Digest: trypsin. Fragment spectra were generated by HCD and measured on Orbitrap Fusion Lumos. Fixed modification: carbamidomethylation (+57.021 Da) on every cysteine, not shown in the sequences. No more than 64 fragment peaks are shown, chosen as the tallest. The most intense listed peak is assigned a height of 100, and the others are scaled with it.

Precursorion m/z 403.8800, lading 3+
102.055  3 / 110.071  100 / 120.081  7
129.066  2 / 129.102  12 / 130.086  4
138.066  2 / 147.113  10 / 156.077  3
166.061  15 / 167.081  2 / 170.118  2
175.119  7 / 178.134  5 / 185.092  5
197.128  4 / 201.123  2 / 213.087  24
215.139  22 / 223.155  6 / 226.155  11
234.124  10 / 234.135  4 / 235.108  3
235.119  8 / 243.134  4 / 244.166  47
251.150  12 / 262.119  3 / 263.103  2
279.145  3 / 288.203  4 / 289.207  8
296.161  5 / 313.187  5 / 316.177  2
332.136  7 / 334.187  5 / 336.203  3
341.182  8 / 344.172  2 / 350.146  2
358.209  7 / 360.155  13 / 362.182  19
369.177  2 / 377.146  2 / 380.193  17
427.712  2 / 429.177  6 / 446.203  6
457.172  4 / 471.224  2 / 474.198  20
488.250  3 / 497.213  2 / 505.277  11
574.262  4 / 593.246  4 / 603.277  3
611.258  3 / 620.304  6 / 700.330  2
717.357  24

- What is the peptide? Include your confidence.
  * IEIHPDFNPK (confidence 99%)

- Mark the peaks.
  Imm-H (110.07), y2 (244.17), y6 (717.36), internal-PD (213.09), a2 (215.14), internal-PDFN (474.20), internal-EIH-H2O (362.18), internal-EIH (380.19), internal-PDF (360.16), internal-IH (251.15), y1-H2O (129.10), y2-H2O (226.16), y4 (505.28), y1 (147.11), internal-FN-CO (234.12), internal-HP (235.12), y3-NH3 (341.18), y3 (358.21), Imm-F (120.08), y5 (620.30), internal-IH-CO (223.16), internal-PD-CO (185.09), y1-NH3 (130.09), b2 (243.13), Imm-E (102.06), internal-FN (262.12), y4-NH3 (488.25), internal-DF-CO (235.11), y5-NH3 (603.28), y7^2 (427.71), y6-NH3 (700.33), internal-DF (263.10), internal-HPD (350.15), internal-DFN (377.15), internal-HPDF (497.21)

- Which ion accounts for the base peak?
  Ion: Imm-H. m/z: 110.071. Corresponds to the immonium ion of histidine.